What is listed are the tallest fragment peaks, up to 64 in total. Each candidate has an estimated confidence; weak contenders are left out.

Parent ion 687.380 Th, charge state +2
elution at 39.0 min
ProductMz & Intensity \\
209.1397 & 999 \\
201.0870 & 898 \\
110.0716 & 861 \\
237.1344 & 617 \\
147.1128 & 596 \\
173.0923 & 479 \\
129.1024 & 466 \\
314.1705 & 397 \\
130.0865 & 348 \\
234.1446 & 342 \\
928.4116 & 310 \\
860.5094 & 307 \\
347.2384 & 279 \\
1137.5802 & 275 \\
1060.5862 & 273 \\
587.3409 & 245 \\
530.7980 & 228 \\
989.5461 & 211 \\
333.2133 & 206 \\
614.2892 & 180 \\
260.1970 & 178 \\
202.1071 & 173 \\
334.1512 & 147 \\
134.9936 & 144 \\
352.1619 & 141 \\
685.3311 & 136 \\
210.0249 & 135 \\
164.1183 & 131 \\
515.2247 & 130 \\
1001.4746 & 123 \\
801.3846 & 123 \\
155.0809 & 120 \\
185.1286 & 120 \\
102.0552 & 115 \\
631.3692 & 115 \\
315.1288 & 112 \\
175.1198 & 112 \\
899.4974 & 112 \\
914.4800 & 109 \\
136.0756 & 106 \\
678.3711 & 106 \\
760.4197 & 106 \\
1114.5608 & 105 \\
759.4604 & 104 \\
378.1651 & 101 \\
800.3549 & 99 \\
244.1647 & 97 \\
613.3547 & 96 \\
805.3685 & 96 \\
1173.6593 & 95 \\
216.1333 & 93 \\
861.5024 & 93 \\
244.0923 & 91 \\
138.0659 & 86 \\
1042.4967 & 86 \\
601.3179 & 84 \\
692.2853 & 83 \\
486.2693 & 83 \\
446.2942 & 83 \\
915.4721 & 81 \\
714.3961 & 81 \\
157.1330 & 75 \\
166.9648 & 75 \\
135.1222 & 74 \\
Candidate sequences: {"AELAETKEELIK": "99%"}
Mods: none; Chemical formula: C60H104N14O22; Explained intensity: 41%; Source protein: Kinesin-like protein KIF20B (Kif20b, Q80WE4); Location: 720-731; Protein's organism: Mus musculus; Measured neutral mass: 1372.745 Da
Matched peaks:
147.1128: y1
260.1970: y2
631.3692: y5
759.4604: y6
860.5094: y7
989.5461: y8
1060.5862: y9
530.7980: y9++
587.3409: y10++
201.0870: b2
314.1705: b3
1001.4746: b9
1114.5608: b10
129.1024: y1-H2O
130.0865: y1-NH3
613.3547: y5-H2O
486.2693: y8-H2O++
173.0923: a2
678.3711: precursor-H2O++
102.0552: imm(E)

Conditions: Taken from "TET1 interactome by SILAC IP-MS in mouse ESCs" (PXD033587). Species: Mus musculus. Protein cleavage by trypsin. Spectra were recorded on LTQ Orbitrap Velos using HCD fragmentation.